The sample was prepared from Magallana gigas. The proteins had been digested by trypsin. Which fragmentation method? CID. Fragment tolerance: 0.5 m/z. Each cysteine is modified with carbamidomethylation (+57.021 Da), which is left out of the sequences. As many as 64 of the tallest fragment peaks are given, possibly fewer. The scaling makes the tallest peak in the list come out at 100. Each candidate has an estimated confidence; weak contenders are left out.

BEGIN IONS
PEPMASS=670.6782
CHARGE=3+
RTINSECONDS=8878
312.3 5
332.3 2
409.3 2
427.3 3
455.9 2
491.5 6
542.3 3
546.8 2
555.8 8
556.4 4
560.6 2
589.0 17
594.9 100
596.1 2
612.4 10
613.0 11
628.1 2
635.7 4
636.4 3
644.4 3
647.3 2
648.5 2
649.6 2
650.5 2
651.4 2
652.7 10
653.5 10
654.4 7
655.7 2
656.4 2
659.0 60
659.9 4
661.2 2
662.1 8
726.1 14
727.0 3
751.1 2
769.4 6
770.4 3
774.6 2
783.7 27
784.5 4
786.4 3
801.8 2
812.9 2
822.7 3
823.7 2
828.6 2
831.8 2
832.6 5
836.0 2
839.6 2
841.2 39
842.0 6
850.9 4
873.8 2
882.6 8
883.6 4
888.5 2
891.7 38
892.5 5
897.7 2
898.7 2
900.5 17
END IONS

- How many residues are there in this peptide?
  Residue count: 17.

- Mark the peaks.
  491.5 (y8²⁺); 555.8 (y9²⁺); 612.4 (y10²⁺); 726.1 (y12²⁺); 783.7 (y13²⁺); 841.2 (y14²⁺); 891.7 (y15²⁺); 594.9 (y15³⁺); 900.5 (b8); 769.4 (b7-H2O)

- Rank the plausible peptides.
  EVTDDNLLEAWHEVLVK
Confidence: firm, 99%